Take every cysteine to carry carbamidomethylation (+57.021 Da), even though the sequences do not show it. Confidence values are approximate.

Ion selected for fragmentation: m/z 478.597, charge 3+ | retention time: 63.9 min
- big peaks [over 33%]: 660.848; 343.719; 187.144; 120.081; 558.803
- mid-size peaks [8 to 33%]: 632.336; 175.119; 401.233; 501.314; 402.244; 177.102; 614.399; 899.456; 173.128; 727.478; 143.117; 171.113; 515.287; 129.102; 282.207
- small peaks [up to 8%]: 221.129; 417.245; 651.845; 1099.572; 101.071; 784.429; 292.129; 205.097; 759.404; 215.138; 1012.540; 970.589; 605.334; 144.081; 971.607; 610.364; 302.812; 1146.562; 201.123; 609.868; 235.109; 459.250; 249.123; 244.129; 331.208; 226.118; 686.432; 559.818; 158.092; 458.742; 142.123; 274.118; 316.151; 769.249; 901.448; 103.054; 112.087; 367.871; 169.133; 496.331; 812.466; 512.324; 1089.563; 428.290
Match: IGFSIDDLRLER
Match confidence: 99%
Mods: none
Chemical formula: C63H104N18O20
Calculated monoisotopic mass: 1432.7674 Da
Explained intensity: 66%
Cleavages seen: 9 of 11
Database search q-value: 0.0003
Neutral mass: 1432.769 Da
Order not fixed by the main ion series: L8-R9, L10-E11
Interpreted peaks: Imm-R-17 (112.087); Imm-F (120.081); a2 (143.117); y1-17 (158.092); b2 (171.113); int. SI-28 (173.128); y1 (175.119); int. GF-28 (177.102); int. SI (201.123); int. GF (205.097); int. FS (235.109); int. GFS-18 (274.118); int. GFS (292.129); int. SID (316.151); y5^2+ (343.719); y6^2+ (401.233); y3 (417.245); y7^2+ (458.742); y8^2+ (515.287); y9^2+ (558.803); y10^2+ (632.336); y11-18^2+ (651.845); y11^2+ (660.848); y5 (686.432); y6-17 (784.429); y7-17 (899.456); y8-17 (1012.540); y9-17 (1099.572)

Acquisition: Digestion was done with trypsin.